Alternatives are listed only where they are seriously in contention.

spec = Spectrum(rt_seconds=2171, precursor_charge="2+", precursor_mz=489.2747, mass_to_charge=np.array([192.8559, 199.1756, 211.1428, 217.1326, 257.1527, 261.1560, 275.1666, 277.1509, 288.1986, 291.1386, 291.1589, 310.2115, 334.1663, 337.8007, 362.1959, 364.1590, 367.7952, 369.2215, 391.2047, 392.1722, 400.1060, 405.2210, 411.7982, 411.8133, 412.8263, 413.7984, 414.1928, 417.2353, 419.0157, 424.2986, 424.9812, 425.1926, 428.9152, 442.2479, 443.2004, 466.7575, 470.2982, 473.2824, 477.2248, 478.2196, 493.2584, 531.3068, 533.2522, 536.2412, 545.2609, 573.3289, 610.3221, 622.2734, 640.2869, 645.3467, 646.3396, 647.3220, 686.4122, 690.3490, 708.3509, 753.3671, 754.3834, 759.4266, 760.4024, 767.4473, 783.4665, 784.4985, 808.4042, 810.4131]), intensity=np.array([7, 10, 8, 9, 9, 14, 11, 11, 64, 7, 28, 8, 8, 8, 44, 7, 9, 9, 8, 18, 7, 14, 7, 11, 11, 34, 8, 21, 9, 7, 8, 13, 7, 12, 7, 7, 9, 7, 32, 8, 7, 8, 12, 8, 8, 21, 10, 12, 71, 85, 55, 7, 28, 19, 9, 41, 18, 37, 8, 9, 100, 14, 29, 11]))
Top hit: [+57.0215]-HPLLGDLR (55%); alternatively H[+57.0215]PLLGDLR (35%)
Same sequence; the site is what is uncertain.
Protein match: Melanoma-associated antigen D1 (MAGED1, Q9Y5V3)
Protein's organism: Homo sapiens
Precursor neutral mass: 976.535 Da
Peak assignments for the leading candidate: {"288.1986": "y2", "405.2210": "b3", "573.3289": "y5", "686.4122": "y6", "690.3490": "b6", "783.4665": "y7"}

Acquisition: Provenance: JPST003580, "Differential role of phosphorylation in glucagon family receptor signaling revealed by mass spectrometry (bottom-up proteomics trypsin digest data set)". The origin of the sample is Homo sapiens. Sample details: strain: FreeStyle 293-F; material: cells; treatment: GIP (1-42); dose: 1 µM; time: 10 min. The digesting enzyme was trypsin.